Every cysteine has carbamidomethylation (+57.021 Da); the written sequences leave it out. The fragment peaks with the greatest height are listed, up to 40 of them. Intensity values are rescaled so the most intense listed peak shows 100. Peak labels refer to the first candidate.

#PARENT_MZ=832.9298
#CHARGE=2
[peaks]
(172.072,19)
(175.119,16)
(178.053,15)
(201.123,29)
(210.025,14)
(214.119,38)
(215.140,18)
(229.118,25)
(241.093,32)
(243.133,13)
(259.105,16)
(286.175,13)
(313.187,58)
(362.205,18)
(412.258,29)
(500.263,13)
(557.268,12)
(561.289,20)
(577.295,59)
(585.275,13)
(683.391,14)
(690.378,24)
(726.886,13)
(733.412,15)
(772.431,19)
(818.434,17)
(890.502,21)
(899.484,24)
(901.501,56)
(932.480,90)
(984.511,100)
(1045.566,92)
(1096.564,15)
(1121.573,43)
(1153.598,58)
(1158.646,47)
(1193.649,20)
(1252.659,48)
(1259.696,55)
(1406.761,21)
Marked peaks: 362.205 (y3 +TNK); 577.295 (y5 +SQ); 690.378 (y6 +L); 818.434 (y7 +Q); 932.480 (y8 +N); 1045.566 (y9 +L); 1158.646 (y10 +L); 1259.696 (y11 +T); 1406.761 (y12 +F); 172.072 (b2 +NG); 259.105 (b3 +S); 241.093 (b3-H2O)
Peptide call: NGSFTLLNQLSQTNK
Confidence: 0.99
Modifications: none
Chemical formula: C71H117N21O25
Error: -4.7 ppm
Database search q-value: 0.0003
Protein: Mediator of RNA polymerase II transcription subunit 5 (NUT1, P53114)
Observed mass: 1663.845 Da
Order taken from the database: N1-G2, S11-Q12, T13-K15

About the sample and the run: Species in the dataset: Chlamydomonas reinhardtii and Saccharomyces cerevisiae. Yeast grown in full glucose medium, glass-bead lysis, GFP-Trap pull-down, on-bead trypsin digest, C18 stage tips; 30 cm C18 column, 90 min gradient, Q Exactive HF, data-dependent top15 HCD. Sample conditions: material: cell lysate; medium: full medium with 2% glucose; extract: GFP-Trap co-immunoprecipitation, on-bead tryptic digest. Protein digestion was performed with trypsin. Mass spectrometer used: Q Exactive HF. Peaks come from MaxQuant's processed lists, in which most multiply charged fragments are given as 1+.